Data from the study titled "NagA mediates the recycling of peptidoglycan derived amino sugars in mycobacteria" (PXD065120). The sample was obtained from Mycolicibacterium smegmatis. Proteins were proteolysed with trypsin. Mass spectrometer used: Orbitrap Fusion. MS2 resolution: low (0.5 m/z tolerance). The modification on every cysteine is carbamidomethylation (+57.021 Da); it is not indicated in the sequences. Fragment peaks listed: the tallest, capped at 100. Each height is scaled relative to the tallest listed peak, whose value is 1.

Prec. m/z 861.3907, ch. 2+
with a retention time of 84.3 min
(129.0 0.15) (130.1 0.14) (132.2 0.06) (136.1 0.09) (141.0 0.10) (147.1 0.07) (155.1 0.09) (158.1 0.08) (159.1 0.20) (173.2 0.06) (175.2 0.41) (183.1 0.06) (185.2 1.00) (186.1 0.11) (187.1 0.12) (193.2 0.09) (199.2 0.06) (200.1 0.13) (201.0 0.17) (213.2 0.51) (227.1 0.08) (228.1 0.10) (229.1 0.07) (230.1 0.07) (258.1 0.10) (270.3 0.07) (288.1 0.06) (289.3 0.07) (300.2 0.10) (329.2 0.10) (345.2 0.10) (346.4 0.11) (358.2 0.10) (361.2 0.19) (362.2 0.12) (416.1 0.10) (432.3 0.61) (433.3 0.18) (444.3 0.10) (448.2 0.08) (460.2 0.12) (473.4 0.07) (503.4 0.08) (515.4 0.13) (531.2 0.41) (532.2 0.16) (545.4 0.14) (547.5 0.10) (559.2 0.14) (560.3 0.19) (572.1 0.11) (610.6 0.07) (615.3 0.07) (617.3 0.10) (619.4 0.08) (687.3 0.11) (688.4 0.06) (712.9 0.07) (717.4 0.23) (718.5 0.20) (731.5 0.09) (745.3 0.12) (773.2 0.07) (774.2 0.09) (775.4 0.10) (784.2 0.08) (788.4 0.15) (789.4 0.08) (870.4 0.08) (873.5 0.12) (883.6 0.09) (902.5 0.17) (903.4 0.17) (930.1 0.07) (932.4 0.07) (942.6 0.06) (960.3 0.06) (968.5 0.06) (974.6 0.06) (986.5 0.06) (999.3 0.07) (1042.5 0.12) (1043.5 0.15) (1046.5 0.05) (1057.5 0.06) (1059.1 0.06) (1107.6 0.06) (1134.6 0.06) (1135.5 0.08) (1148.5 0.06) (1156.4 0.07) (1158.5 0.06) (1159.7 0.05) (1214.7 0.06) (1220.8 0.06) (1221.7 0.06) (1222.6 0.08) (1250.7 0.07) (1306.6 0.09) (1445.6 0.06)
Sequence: WLAEHYDEM[Oxidation]VAWR
Estimated confidence: strong
Error: +0.0 ppm
Share of listed intensity explained: 20%
Neutral mass: 1720.767 Da
Peak assignments: immonium Y = 136.1; y1-NH3 = 158.1; y1 = 175.2; b2 = 300.2; y2 = 361.2; y3 = 432.3; y3 iso1 = 433.3; y4 = 531.2; y4 iso1 = 532.2; b5-H2O = 619.4; y9 = 1222.6